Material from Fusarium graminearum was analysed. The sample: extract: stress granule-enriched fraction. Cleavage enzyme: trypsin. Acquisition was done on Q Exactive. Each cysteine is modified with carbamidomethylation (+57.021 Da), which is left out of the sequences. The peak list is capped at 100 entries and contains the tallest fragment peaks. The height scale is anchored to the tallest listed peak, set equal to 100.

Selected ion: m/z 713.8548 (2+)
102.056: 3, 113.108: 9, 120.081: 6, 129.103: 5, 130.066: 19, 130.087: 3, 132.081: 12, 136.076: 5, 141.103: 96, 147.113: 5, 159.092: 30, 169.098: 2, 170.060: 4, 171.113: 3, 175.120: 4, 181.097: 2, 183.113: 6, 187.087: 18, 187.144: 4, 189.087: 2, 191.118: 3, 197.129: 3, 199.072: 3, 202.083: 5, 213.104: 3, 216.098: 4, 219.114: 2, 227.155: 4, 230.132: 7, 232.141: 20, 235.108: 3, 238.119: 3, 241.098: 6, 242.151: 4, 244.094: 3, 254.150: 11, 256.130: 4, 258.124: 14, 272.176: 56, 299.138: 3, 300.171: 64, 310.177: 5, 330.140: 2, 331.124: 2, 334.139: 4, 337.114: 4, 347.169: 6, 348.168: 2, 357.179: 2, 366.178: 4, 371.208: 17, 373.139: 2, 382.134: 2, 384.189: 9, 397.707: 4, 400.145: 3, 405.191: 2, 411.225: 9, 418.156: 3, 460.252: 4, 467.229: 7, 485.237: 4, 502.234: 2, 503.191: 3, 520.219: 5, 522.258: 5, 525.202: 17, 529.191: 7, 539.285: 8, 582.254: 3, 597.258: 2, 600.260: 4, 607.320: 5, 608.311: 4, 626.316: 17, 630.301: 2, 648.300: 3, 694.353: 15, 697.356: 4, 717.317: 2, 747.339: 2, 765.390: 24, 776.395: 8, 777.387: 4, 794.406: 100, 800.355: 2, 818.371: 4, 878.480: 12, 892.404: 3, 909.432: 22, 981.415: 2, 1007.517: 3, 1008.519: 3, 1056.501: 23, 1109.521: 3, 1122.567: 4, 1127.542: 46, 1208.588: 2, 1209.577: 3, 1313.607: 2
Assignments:
120.081  F immonium
129.103  y1-H2O
130.087  y1-NH3
136.076  Y immonium
141.103  internal PA-CO
147.113  y1
159.092  W immonium
169.098  internal PA
191.118  internal AF-CO
216.098  internal SQ
219.114  internal AF
230.132  internal WA-CO
238.119  internal PAS-H2O
256.130  internal PAS
258.124  internal WA
272.176  a2
300.171  b2
310.177  y2
334.139  internal AFD
371.208  b3
384.189  internal PASQ
397.707  y7 2+
405.191  internal WAF
411.225  y3
485.237  internal PASQT
520.219  internal WAFD
522.258  y4-NH3
539.285  y4
608.311  y5-H2O
626.316  y5
648.300  internal PASQTY
697.356  y6
776.395  y7-H2O
777.387  y7-NH3
794.406  y7
892.404  y8-NH3
909.432  y8
1056.501  y9
1109.521  y10-H2O
1127.542  y10
1313.607  y11
Match: IWAFDPASQTYK (prob. 99%)
Modified residues: none | Formula: C68H95N15O19 | Precursor error: +1.5 ppm | Backbone bonds with an ion: 11 of 11 | Protein match: Protein transport protein SEC13 (FUG_LOCUS306136, A0A4E9E917) | Measured neutral mass: 1425.695 Da